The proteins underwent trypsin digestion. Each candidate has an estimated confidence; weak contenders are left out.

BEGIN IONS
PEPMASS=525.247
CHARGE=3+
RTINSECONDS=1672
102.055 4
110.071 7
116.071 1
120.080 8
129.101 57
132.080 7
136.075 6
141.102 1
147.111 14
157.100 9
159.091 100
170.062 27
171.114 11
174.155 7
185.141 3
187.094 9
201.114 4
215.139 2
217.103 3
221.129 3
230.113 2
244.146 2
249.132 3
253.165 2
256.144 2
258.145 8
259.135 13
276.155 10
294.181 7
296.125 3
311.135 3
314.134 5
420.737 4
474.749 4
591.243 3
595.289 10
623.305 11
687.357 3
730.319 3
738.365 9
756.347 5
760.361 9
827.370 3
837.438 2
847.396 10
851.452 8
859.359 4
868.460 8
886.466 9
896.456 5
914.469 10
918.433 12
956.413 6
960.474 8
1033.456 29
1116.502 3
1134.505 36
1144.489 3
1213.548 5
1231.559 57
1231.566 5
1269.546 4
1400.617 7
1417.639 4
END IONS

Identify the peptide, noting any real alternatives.
GVWPTDASHFAEEK
Match probability: 99%
Other candidates: n/a

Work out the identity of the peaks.
102.055: imm. E
110.071: imm. H
120.080: imm. F
129.101: a2
147.111: y1
157.100: b2
159.091: imm. W
258.145: y2-H2O
276.155: y2
296.125: int(PTD-H2O)
314.134: int(PTD)
623.305: y5
760.361: y6
847.396: y7
918.433: y8
1033.456: y9
1116.502: y10-H2O
1134.505: y10
1213.548: y11-H2O
1231.559: y11
1400.617: y12-NH3
1417.639: y12

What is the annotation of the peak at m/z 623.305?
The ion observed at m/z 623.305 is y5. It represents the last 5 residues (FAEEK), charge 1+.

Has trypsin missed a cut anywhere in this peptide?
Zero.

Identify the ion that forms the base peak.
Peak m/z 159.091 -> imm. W: the immonium ion of tryptophan.